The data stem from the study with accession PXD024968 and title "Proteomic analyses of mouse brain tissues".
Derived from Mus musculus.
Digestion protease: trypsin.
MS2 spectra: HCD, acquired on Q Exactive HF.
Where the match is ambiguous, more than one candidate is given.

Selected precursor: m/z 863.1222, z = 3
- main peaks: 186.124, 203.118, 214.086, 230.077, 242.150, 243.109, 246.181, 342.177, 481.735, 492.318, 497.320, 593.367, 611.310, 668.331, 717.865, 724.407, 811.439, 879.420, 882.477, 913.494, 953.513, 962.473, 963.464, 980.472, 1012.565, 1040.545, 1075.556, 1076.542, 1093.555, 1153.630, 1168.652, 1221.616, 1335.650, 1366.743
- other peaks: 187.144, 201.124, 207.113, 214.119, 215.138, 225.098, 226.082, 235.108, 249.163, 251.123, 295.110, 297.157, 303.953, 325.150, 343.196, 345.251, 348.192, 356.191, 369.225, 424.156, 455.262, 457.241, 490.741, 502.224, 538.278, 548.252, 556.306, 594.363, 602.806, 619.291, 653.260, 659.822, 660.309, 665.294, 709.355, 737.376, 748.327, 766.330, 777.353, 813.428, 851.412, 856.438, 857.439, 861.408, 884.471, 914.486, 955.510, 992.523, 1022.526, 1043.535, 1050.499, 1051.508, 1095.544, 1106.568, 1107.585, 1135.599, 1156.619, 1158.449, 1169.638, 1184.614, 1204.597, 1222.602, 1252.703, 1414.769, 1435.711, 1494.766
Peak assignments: int. GK 186.124, int. TL-CO 187.144, int. LS 201.124, int. NV 214.119, int. TL 215.138, b2 230.077, int. IQ 242.150, int. QN 243.109, y2 246.181, int. QNV 342.177, int. TIQ 343.196, y3 345.251, int. TFV 348.192, int. IQN 356.191, int. IQNV 455.262, int. TIQN 457.241, b9-H2O++ 481.735, b9++ 490.741, y4 492.318, b5 502.224, b10-H2O++ 538.278, y5 593.367, b11++ 611.310, b12-NH3++ 659.822, b6 665.294, b12++ 668.331, b13-NH3++ 709.355, b13++ 717.865, y6 724.407, b7-H2O 748.327, b7 766.330, y7 811.439, parent-NH3+++ 857.439, b8-H2O 861.408, b8 879.420, y8 882.477, y9 953.513, b9 980.472, y10-H2O 1022.526, y10 1040.545, b10 1093.555, y11 1153.630, b11-NH3 1204.597, b11 1221.616, y12 1252.703, b12 1335.650, y13 1366.743
Proposed peptide: NDSGKYTLTIQNVLSAASMTFVVK
ID confidence: confident
Molecular formula: C114H187N29O37S | Calculated monoisotopic mass: 2586.3363 Da | Protein match: Titin (Ttn, A2ASS6) | Taxon: Mus musculus
Likely interfering peptide: FM(+15.99)EYEMDLTFVGVVGMLDPPRK (3+, m/z 864.09): b2 295.110, b3 424.156, y4 497.320, y8 913.494, y9 1012.565, y11 1168.652